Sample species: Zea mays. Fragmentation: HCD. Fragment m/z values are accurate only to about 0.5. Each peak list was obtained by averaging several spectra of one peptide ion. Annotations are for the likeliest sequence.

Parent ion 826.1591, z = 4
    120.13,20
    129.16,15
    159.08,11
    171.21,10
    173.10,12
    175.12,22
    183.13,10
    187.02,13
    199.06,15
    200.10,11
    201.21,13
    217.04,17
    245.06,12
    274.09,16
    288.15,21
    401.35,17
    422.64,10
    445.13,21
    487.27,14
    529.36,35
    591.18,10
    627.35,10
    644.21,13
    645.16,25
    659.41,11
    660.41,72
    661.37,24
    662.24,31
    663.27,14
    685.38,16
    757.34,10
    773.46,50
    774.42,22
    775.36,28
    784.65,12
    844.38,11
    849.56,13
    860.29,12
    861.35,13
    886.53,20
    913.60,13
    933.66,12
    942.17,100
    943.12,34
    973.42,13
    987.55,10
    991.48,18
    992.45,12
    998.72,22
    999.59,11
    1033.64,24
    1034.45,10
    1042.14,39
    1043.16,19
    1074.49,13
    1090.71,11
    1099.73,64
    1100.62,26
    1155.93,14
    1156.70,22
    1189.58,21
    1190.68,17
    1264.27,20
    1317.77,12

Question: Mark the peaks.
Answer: {"y1": 175.12, "y2": 288.15, "y3": 401.35, "y3^2": 201.21, "y4": 529.36, "y5": 660.41, "y6": 773.46, "y7": 886.53, "y8": 987.55, "y9": 1074.49, "y10": 1189.58, "y11": 1317.77, "y11^2": 659.41, "y13^2": 784.65, "y15^2": 913.60, "y16^2": 942.17, "y17^2": 998.72, "y18^2": 1042.14, "y19^2": 1099.73, "y22^2": 1264.27, "b5": 591.18, "b6": 662.24, "b7": 775.36, "b9": 991.48, "y19-H2O^2": 1090.71, "b4-NH3": 445.13, "b6-H2O": 644.21, "b7-H2O": 757.34, "b8-H2O": 844.38, "b9-H2O": 973.42, "Imm-F": 120.13, "y5 13C": 661.37, "b6 13C": 663.27, "y6 13C": 774.42, "b9 13C": 992.45, "y10 13C": 1190.68}

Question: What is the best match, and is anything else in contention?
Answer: QAFDEAISELDSLGEESYKDSTLIMQLLR, 0.99

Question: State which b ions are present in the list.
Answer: b5, b6, b7 and b9.

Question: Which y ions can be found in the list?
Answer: y1, y2, y3, y4, y5, y6, y7, y8, y9, y10, y11, y13, y15, y16, y17, y18, y19 and y22.

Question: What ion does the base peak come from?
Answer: m/z 942.17, ion y16^2, the last 16 residues (GEESYKDSTLIMQLLR), charge 2+.

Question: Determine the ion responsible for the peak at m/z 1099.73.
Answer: m/z 1099.73 is due to y19^2, that is, the last 19 residues (DSLGEESYKDSTLIMQLLR), charge 2+.